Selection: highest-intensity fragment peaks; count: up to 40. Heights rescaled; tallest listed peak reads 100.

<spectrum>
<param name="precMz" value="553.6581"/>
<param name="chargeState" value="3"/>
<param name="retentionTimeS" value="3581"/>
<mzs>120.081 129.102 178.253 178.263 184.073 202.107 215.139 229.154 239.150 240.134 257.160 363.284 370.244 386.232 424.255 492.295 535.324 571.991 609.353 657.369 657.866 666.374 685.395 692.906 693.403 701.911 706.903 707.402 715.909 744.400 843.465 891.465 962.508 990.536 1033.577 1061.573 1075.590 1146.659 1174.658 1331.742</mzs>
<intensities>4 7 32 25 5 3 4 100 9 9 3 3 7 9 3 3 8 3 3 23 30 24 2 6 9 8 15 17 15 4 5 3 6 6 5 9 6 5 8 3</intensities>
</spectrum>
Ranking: {"QKIAFSATRTINVPL": "90%"}
Calculated mass: 1657.9515 Da; Bond coverage: 5 of 14; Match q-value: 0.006; Protein match: Complement C1q subcomponent subunit B (C1QB, P02746); Taxon: Homo sapiens; Residues the ladder does not order: Q1-K2, A4-I11, P14-L15
Fragment annotation:
b2-H2O++ 120.08
int. TI 215.14
y2+ 229.15
b2-H2O+ 239.15
b2-NH3+ 240.13
b2+ 257.16
b3+ 370.24
b4-NH3+ 424.26
b11++ 609.35
b6-H2O+ 657.37
b12-NH3++ 657.87
b12++ 666.37
y13-H2O++ 692.91
y13-H2O++ M+1 693.40
y13++ 701.91
b13-H2O++ 706.90
b13-NH3++ 707.40
b13++ 715.91
b12+ 1331.74

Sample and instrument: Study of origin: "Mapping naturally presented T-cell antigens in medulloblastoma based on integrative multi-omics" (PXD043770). The sample is from Homo sapiens. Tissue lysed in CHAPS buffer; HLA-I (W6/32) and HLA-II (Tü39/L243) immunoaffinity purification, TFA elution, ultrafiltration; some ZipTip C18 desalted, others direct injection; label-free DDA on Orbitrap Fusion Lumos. Sample conditions: material: brain tumor tissue; clinical group: medulloblastoma; extract: HLA class II immunoprecipitation (Tü39 and L243). Protease treatment was omitted before the peptides were measured. Data were collected with HCD fragmentation on Orbitrap Fusion Lumos.